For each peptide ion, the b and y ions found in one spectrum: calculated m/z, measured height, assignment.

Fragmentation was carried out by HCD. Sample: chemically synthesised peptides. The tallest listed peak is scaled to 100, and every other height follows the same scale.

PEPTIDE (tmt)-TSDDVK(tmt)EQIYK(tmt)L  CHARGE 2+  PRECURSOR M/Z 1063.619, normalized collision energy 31
moz=331.218 | ab=9 | id=b(1);
moz=489.360 | ab=20 | id=y(2);
moz=533.277 | ab=38 | id=b(3);
moz=648.304 | ab=34 | id=b(4);
moz=652.423 | ab=27 | id=y(3);
moz=681.369 | ab=10 | id=b(8)²⁺;
moz=737.911 | ab=14 | id=b(9)²⁺;
moz=739.971 | ab=55 | id=y(8)²⁺;
moz=797.484 | ab=44 | id=y(9)²⁺;
moz=819.443 | ab=22 | id=b(10)²⁺;
moz=893.566 | ab=18 | id=y(5);
moz=998.072 | ab=100 | id=b(11)²⁺;
moz=1022.608 | ab=10 | id=y(6);
moz=1233.673 | ab=14 | id=b(7);
moz=1361.731 | ab=12 | id=b(8);
moz=1474.815 | ab=10 | id=b(9);
moz=1478.935 | ab=16 | id=y(8);
moz=1593.962 | ab=15 | id=y(9)

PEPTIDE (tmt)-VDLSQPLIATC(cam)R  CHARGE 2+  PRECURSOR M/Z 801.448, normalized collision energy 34
moz=175.119 | ab=34 | id=y(1);
moz=329.239 | ab=36 | id=b(1);
moz=335.150 | ab=6 | id=y(2);
moz=436.197 | ab=11 | id=y(3);
moz=444.266 | ab=100 | id=b(2);
moz=507.234 | ab=19 | id=y(4);
moz=557.350 | ab=28 | id=b(3);
moz=620.318 | ab=8 | id=y(5);
moz=644.382 | ab=25 | id=b(4);
moz=772.440 | ab=78 | id=b(5);
moz=830.455 | ab=52 | id=y(7);
moz=958.514 | ab=14 | id=y(8);
moz=982.577 | ab=35 | id=b(7);
moz=1045.546 | ab=37 | id=y(9);
moz=1095.661 | ab=17 | id=b(8);
moz=1158.630 | ab=51 | id=y(10);
moz=1166.698 | ab=9 | id=b(9);
moz=1273.657 | ab=52 | id=y(11)

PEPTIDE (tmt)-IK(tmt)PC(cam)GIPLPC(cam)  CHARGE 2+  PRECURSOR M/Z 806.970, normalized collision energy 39
moz=179.048 | ab=31 | id=y(1);
moz=276.101 | ab=100 | id=y(2);
moz=343.254 | ab=7 | id=b(1);
moz=389.185 | ab=2 | id=y(3);
moz=486.238 | ab=1 | id=y(4);
moz=507.812 | ab=40 | id=b(5)²⁺;
moz=564.354 | ab=44 | id=b(6)²⁺;
moz=612.881 | ab=7 | id=b(7)²⁺;
moz=669.423 | ab=6 | id=b(8)²⁺;
moz=700.512 | ab=25 | id=b(2);
moz=957.596 | ab=3 | id=b(4);
moz=1014.617 | ab=20 | id=b(5);
moz=1127.701 | ab=18 | id=b(6);
moz=1224.754 | ab=2 | id=b(7);
moz=1337.838 | ab=4 | id=b(8)